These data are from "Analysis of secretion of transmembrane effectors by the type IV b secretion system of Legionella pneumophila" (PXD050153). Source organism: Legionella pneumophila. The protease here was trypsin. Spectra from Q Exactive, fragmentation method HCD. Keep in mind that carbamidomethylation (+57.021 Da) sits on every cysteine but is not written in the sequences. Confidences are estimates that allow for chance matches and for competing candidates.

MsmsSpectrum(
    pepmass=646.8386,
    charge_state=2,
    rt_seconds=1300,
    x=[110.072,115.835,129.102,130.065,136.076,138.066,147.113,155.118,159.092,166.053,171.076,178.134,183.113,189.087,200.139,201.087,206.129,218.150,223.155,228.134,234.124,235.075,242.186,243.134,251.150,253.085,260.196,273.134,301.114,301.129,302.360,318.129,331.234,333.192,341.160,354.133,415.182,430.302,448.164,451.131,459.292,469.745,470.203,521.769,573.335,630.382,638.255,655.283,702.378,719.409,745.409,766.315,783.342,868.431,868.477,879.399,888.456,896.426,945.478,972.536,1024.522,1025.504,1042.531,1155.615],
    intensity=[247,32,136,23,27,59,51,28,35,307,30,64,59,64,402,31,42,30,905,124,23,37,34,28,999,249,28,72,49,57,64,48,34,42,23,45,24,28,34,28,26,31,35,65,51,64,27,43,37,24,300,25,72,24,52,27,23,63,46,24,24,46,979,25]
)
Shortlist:
  HLPGWENAQLK | firm
Theoretical neutral mass: 1291.6673 Da
Precursor mass error: -3.6 ppm
Share of listed intensity explained: 57%
Bond coverage: 9 of 10
Residues the ladder does not order: A8-Q9
Peak identities: immonium H = 110.072; y1-H2O = 129.102; y1 = 147.113; immonium W = 159.092; a2 = 223.155; y2-H2O = 242.186; b2 = 251.150; y2 = 260.196; int PGW = 341.160; y4 = 459.292; int PGWE = 470.203; y9^2+ = 521.769; y5 = 573.335; int PGWENA = 655.283; y6 = 702.378; y7 = 888.456; y8 = 945.478; y9-H2O = 1024.522; y9-NH3 = 1025.504; y9 = 1042.531; y10 = 1155.615